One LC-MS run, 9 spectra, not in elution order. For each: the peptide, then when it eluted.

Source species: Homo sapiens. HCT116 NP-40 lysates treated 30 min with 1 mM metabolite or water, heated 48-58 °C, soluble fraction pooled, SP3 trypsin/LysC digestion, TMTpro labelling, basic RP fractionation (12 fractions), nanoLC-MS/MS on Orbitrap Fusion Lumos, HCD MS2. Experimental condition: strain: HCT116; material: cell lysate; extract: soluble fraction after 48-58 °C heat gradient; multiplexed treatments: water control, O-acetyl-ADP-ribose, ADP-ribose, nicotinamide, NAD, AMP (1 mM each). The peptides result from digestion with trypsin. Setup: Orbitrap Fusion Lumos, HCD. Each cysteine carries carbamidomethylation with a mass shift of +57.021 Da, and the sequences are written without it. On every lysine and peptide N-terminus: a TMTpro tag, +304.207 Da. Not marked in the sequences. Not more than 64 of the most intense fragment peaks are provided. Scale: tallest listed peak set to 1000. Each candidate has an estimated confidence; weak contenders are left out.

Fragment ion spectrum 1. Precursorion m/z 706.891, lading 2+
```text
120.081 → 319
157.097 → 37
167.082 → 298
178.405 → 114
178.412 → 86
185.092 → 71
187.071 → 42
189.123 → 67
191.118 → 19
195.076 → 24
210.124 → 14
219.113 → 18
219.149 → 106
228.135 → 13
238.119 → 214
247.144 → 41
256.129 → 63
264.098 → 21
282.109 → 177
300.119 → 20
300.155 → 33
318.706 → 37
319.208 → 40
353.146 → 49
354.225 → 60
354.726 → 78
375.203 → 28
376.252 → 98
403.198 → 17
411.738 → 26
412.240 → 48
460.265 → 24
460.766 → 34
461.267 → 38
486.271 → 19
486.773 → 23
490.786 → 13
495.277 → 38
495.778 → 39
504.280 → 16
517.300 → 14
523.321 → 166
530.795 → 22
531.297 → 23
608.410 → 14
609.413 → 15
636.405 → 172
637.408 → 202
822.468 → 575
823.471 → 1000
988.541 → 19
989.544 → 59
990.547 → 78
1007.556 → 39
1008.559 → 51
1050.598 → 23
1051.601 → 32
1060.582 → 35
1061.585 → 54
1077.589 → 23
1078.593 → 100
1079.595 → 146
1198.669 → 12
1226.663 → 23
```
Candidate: AFLADPSAFVA (0.99)
Peak identities: 120.081 -> imm. F; 189.123 -> y2; 238.119 -> PSA-H2O internal; 256.129 -> PSA internal; 282.109 -> DPS-H2O internal; 300.119 -> DPS internal; 300.155 -> LAD internal; 376.252 -> b1; 403.198 -> PSAF internal; 523.321 -> b2; 608.410 -> a3; 636.405 -> b3; 822.468 -> b5; 988.541 -> b7-H2O; 1077.589 -> b8
Retention time: 84.3 min

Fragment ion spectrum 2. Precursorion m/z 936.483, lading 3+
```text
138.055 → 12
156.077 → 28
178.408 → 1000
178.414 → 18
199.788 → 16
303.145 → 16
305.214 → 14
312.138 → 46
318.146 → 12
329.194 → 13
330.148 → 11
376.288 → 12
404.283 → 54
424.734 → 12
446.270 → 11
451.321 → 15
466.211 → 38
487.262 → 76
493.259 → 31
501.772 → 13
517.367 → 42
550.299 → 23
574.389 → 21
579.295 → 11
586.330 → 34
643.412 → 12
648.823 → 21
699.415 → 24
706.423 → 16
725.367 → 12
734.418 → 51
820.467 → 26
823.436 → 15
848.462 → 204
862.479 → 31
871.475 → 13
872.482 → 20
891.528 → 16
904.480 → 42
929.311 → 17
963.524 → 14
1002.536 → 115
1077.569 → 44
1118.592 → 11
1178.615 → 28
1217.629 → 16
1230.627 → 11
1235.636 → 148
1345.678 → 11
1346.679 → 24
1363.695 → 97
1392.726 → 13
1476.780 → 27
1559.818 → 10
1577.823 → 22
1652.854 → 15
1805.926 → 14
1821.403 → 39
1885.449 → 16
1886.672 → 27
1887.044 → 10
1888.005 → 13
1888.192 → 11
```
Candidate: VLGCNPGPMTLQGTNTYLVGTGPR (0.90)
Peak identities: 305.214 -> intact tag; 312.138 -> PMT-H2O internal; 329.194 -> y3; 330.148 -> PMT internal; 376.288 -> a1; 404.283 -> b1; 487.262 -> y5; 517.367 -> b2; 574.389 -> b3; 586.330 -> y6; 699.415 -> y7; 706.423 -> a4; 734.418 -> b4; 820.467 -> a5; 848.462 -> b5; 862.479 -> y8; 963.524 -> y9; 1002.536 -> b7; 1077.569 -> y10; 1178.615 -> y11; 1217.629 -> y12-H2O; 1230.627 -> b9; 1235.636 -> y12; 1345.678 -> y13-H2O; 1346.679 -> y13-NH3; 1363.695 -> y13; 1476.780 -> y14; 1559.818 -> y15-H2O; 1577.823 -> y15; 1805.926 -> y17
Retention time: 73.7 min

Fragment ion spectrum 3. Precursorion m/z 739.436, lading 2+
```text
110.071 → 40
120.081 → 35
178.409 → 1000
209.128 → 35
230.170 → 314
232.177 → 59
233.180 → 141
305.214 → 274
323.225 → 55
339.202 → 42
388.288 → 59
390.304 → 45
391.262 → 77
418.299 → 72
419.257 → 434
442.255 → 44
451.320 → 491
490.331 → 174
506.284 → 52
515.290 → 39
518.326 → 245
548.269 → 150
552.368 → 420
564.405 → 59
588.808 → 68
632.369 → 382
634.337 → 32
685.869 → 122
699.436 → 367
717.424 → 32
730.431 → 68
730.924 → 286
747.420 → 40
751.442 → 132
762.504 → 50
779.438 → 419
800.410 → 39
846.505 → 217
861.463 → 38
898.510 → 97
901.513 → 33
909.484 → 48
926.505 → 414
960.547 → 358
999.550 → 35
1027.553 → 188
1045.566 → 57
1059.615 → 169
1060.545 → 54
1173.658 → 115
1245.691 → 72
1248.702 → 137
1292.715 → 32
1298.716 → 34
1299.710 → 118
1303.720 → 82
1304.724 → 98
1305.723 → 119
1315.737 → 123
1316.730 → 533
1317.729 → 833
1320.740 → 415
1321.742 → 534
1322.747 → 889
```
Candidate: NVNFFTK (0.99)
Peak identities: 120.081 -> imm. F; 305.214 -> intact tag; 391.262 -> a1; 419.257 -> b1; 451.320 -> y1; 490.331 -> a2; 518.326 -> b2; 552.368 -> y2; 632.369 -> b3; 699.436 -> y3; 730.431 -> prec-H2O++; 730.924 -> prec-NH3++; 751.442 -> a4; 779.438 -> b4; 846.505 -> y4; 898.510 -> a5; 909.484 -> b5-NH3; 926.505 -> b5; 960.547 -> y5; 1027.553 -> b6; 1059.615 -> y6
Retention time: 51.3 min

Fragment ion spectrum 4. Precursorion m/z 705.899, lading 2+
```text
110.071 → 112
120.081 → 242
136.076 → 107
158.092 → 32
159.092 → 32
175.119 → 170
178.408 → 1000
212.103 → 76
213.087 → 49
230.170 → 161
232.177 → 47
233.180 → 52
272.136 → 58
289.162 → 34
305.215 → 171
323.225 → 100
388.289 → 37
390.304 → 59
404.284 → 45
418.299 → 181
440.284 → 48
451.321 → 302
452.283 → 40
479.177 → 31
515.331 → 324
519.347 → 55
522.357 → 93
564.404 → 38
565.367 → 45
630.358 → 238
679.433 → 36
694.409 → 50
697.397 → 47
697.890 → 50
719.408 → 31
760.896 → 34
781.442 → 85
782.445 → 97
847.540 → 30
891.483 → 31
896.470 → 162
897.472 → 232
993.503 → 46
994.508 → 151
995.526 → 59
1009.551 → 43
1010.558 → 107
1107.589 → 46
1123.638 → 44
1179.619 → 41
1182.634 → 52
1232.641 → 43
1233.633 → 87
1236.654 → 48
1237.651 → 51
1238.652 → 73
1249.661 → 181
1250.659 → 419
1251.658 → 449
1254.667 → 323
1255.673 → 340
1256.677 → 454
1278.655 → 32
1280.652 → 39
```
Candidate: LTFDDLLNR (0.99)
Peak identities: 120.081 -> imm. F; 158.092 -> y1-NH3; 175.119 -> y1; 272.136 -> y2-NH3; 289.162 -> y2; 305.215 -> intact tag; 390.304 -> a1; 418.299 -> b1; 479.177 -> TFDD internal; 515.331 -> y4; 519.347 -> b2; 630.358 -> y5; 781.442 -> b4; 896.470 -> b5; 993.503 -> y8; 1009.551 -> b6
Retention time: 76.2 min

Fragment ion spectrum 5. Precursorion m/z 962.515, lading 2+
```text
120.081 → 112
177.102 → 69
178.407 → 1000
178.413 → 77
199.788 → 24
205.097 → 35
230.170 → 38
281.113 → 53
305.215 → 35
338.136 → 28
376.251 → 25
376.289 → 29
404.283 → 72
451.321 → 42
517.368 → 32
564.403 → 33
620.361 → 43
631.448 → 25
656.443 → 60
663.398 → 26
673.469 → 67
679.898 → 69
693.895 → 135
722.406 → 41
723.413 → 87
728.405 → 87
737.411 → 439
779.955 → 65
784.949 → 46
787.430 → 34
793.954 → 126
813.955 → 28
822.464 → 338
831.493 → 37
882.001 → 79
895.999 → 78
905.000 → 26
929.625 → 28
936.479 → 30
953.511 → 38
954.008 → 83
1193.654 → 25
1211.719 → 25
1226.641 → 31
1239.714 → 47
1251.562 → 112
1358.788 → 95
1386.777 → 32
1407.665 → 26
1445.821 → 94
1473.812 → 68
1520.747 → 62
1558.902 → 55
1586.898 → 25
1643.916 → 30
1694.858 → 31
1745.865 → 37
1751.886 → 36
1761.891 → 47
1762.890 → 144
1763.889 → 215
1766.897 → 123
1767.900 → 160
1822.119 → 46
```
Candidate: VLRPPGGGSNFSLGFD (0.99)
Peak identities: 120.081 -> imm. F; 177.102 -> GF-CO internal; 205.097 -> GF internal; 281.113 -> y2; 305.215 -> intact tag; 338.136 -> y3; 376.289 -> a1; 404.283 -> b1; 517.368 -> b2; 620.361 -> b10++; 656.443 -> b3-NH3; 673.469 -> b3; 693.895 -> b11++; 728.405 -> b12-H2O++; 737.411 -> b12++; 784.949 -> b13-H2O++; 793.954 -> b13++; 813.955 -> b14-NH3++; 822.464 -> b14++; 895.999 -> b15++; 953.511 -> prec-H2O++; 954.008 -> prec-NH3++; 1211.719 -> a10; 1239.714 -> b10; 1251.562 -> y13; 1358.788 -> a11; 1386.777 -> b11; 1407.665 -> y14; 1445.821 -> a12; 1473.812 -> b12; 1520.747 -> y15; 1558.902 -> a13; 1586.898 -> b13; 1643.916 -> b14
Retention time: 74.1 min

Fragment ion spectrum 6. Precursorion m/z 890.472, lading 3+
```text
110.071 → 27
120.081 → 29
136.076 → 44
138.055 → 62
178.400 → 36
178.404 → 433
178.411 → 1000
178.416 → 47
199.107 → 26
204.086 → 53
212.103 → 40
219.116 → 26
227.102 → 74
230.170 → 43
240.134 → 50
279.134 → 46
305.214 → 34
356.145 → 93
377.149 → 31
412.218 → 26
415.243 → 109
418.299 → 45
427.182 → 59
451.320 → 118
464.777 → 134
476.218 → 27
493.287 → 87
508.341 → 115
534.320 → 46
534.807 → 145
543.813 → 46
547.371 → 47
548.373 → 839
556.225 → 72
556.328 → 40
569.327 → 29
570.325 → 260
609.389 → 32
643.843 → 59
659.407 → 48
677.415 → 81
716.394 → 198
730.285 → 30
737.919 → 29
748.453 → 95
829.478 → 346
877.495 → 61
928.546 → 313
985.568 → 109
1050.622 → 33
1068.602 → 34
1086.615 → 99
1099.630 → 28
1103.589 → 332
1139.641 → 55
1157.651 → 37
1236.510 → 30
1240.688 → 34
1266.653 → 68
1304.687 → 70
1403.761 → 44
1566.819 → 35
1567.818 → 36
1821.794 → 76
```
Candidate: TYFIVGTAM[Oxidation]VYPEEAEPK (0.99)
Peak identities: 120.081 -> imm. F; 136.076 -> imm. Y; 199.107 -> PE-CO internal; 227.102 -> PE internal; 305.214 -> intact tag; 356.145 -> PEE internal; 377.149 -> GTAM[Oxidation] internal; 427.182 -> PEEA internal; 451.320 -> y1; 548.373 -> y2; 556.225 -> PEEAE internal; 569.327 -> b2; 659.407 -> y3-H2O; 677.415 -> y3; 716.394 -> b3; 748.453 -> y4; 829.478 -> b4; 877.495 -> y5; 928.546 -> b5; 985.568 -> b6; 1068.602 -> b7-H2O; 1086.615 -> b7; 1103.589 -> y7; 1139.641 -> b8-H2O; 1157.651 -> b8; 1240.688 -> b9-CH4SO; 1266.653 -> y8; 1304.687 -> b9; 1403.761 -> b10; 1566.819 -> b11; 1567.818 -> b11 M+1
Retention time: 75.3 min

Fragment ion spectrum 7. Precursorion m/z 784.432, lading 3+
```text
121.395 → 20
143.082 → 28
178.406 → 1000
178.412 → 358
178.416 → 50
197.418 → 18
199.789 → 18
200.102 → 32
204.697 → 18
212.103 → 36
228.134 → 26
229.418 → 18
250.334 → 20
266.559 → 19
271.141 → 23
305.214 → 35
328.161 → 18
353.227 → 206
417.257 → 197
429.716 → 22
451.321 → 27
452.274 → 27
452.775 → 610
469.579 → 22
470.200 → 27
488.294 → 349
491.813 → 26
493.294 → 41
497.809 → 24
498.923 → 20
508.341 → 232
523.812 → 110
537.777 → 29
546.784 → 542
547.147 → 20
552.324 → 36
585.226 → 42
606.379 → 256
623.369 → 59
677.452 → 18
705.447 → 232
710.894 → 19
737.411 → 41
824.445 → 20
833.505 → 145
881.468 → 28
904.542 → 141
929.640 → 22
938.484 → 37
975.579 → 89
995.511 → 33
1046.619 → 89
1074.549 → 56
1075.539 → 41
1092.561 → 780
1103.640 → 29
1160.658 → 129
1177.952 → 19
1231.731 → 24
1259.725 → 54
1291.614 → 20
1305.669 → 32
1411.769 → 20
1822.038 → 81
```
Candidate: TSIVQAAAGGVPGGGSNN[Deamidated]GK (0.99)
Peak identities: 143.082 -> AA internal; 200.102 -> QA internal; 212.103 -> PGG internal; 228.134 -> VQ internal; 271.141 -> QAA internal; 305.214 -> intact tag; 451.321 -> y1; 470.200 -> PGGGSN internal; 493.294 -> b2; 508.341 -> y2; 537.777 -> y9-H2O++; 546.784 -> y9++; 606.379 -> b3; 623.369 -> y3; 677.452 -> a4; 705.447 -> b4; 737.411 -> y4; 824.445 -> y5; 833.505 -> b5; 881.468 -> y6; 904.542 -> b6; 938.484 -> y7; 975.579 -> b7; 995.511 -> y8; 1046.619 -> b8; 1074.549 -> y9-H2O; 1075.539 -> y9-NH3; 1092.561 -> y9; 1103.640 -> b9; 1160.658 -> b10; 1231.731 -> a11; 1259.725 -> b11; 1305.669 -> y12
Retention time: 36.4 min

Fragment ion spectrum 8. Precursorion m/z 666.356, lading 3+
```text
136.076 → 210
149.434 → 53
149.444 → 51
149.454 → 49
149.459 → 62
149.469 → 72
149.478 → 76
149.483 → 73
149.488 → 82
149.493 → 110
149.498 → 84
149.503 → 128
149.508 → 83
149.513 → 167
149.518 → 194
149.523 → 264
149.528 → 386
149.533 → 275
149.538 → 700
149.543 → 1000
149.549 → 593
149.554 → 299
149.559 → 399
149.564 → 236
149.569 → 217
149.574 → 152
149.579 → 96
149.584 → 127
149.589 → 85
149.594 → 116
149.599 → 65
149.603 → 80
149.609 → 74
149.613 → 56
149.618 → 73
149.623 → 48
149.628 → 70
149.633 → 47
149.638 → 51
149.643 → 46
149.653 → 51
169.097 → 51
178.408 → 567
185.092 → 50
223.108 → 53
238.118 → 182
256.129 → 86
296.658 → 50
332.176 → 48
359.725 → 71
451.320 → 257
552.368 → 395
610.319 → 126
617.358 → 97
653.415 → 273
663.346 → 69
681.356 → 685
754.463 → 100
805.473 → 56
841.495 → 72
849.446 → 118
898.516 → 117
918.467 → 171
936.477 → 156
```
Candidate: M[Oxidation]ASAPASYGSTTTK (0.99)
Peak identities: 136.076 -> imm. Y; 238.118 -> SAP-H2O internal; 256.129 -> SAP internal; 451.320 -> y1; 552.368 -> y2; 610.319 -> b3; 617.358 -> b4-CH4SO; 653.415 -> y3; 663.346 -> b4-H2O; 681.356 -> b4; 754.463 -> y4; 841.495 -> y5; 849.446 -> b6; 898.516 -> y6; 918.467 -> b7-H2O; 936.477 -> b7
Retention time: 13.0 min

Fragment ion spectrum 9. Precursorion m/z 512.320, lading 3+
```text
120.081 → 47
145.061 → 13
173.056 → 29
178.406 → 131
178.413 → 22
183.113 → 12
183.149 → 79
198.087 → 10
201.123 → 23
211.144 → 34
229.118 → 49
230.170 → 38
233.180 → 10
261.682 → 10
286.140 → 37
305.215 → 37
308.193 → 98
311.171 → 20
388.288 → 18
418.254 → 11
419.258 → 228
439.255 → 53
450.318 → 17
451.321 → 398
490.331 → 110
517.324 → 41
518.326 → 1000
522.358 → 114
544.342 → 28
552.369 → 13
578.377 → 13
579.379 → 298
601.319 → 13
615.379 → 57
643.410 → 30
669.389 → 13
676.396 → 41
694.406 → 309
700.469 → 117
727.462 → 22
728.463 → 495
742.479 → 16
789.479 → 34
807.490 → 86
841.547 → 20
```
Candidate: NVPIIDGAK (0.99)
Peak identities: 145.061 -> DG-CO internal; 173.056 -> DG internal; 183.149 -> PI-CO internal; 201.123 -> ID-CO internal; 211.144 -> PI internal; 229.118 -> ID internal; 261.682 -> y2++; 286.140 -> IDG internal; 305.215 -> intact tag; 419.258 -> b1; 439.255 -> PIID internal; 451.321 -> y1; 490.331 -> a2; 518.326 -> b2; 522.358 -> y2; 579.379 -> y3; 615.379 -> b3; 676.396 -> y4-H2O; 694.406 -> y4; 700.469 -> a4; 728.463 -> b4; 789.479 -> y5-H2O; 807.490 -> y5; 841.547 -> b5
Retention time: 45.8 min